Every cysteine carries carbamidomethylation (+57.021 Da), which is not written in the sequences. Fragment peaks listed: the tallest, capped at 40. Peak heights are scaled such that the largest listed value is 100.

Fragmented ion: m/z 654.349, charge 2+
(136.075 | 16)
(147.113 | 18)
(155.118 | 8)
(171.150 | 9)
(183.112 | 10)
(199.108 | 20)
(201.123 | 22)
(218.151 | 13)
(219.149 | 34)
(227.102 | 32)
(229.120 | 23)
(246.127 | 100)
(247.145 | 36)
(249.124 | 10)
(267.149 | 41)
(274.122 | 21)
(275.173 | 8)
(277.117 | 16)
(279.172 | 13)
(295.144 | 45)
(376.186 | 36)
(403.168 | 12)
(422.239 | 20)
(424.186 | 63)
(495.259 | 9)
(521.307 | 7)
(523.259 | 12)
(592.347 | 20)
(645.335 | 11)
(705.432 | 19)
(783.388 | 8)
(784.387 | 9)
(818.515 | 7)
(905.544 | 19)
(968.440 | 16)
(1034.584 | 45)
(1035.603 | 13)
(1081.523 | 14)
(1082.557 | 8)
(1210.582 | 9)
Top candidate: CIESLIAVFQK (90%)
Calculated monoisotopic mass: 1306.6955 Da
Bonds covered: 9 of 10
Measured neutral mass: 1306.683 Da
What each peak is: 147.11 (y1+) | 246.13 (a2+) | 274.12 (b2+) | 275.17 (y2+) | 403.17 (b3+) | 422.24 (y3+) | 521.31 (y4+) | 592.35 (y5+) | 705.43 (y6+) | 818.52 (y7+) | 905.54 (y8+) | 1034.58 (y9+)

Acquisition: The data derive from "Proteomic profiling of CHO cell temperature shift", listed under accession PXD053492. The sample is from Cricetulus griseus. Proteins were cut into peptides with trypsin. Acquired on Orbitrap Eclipse with HCD.